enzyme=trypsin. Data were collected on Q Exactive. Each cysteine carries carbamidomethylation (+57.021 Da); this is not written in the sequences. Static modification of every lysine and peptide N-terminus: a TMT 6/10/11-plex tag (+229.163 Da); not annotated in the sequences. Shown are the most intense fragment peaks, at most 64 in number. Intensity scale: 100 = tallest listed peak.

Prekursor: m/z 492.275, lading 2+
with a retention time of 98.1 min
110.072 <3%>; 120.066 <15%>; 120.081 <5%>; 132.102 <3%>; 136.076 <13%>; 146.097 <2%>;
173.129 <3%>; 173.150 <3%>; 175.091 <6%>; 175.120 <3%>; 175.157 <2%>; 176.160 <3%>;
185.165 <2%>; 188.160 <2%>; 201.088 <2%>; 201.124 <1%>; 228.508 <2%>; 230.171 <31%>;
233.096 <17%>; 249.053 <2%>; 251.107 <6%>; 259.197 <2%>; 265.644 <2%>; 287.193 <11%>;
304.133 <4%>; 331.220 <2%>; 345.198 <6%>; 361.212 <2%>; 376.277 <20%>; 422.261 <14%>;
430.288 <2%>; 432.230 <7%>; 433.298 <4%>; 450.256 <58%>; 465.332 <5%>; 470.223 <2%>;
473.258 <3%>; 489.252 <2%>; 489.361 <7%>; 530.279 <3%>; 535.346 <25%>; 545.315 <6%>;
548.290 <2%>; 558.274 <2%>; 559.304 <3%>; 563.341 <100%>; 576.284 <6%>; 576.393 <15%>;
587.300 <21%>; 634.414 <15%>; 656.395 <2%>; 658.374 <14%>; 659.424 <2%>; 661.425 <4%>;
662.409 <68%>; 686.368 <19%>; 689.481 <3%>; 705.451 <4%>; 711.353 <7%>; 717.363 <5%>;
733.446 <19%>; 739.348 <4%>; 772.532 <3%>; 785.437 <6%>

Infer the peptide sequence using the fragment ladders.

The precursor sits at m/z 492.275 with charge 2+, so the neutral mass is 982.535 Da.

The b ions, taken from the N-terminus, build up from a proton (1.007):
b1 287.193: +286.186 = G with the terminal +229.16
b2 450.256: +163.063 = Y
b3 563.341: +113.085 = L/I
b4 662.409: +99.068 = V
b5 733.446: +71.037 = A
From the last b ion to the whole peptide (MH+ - H2O): 232.09 = tentatively M + T, order unknown

Combined: GYLVA(232.09 Da). These steps give only the mass of each gap. Each L may be isoleucine.

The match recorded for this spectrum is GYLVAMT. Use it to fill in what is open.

MT accounts for the 232.09 gap (calc. 232.088).
Total: 982.536 Da calculated, 982.535 Da from the precursor.

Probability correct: 0.98
Peak annotations:
ion	m/z
y1	120.066
immonium Y	136.076
cleaved tag	230.171
y2-H2O	233.096
y2	251.107
a1	259.197
b1	287.193
y3-H2O	304.133
a2	422.261
b2	450.256
a3	535.346
b3	563.341
a4	634.414
b4	662.409
a5	705.451
b5	733.446